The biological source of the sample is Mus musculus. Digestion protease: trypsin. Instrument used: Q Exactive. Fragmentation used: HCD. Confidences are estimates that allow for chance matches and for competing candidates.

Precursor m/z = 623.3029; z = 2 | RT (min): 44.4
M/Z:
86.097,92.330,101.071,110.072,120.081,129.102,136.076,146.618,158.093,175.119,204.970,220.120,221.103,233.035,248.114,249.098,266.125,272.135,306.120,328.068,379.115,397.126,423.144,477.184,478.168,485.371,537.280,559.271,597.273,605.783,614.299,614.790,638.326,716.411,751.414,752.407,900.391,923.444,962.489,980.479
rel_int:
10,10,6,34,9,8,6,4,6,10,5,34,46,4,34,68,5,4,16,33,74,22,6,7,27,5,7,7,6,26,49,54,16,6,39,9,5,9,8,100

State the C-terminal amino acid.
R = arginine.

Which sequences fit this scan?
QHGGDLTNTFR
Est. probability: 99%

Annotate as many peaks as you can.
86.097 -> imm. L/I; 101.071 -> a1; 110.072 -> imm. H; 120.081 -> imm. F; 158.093 -> y1-NH3; 175.119 -> y1; 248.114 -> b2-H2O; 249.098 -> b2-NH3; 266.125 -> b2; 306.120 -> b3-NH3; 477.184 -> b5-H2O; 478.168 -> b5-NH3; 537.280 -> y4; 559.271 -> y10^2; 614.299 -> precursor-H2O^2; 614.790 -> precursor-NH3^2; 638.326 -> y5; 751.414 -> y6; 980.479 -> y9

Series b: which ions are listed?
b2.

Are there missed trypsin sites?
No.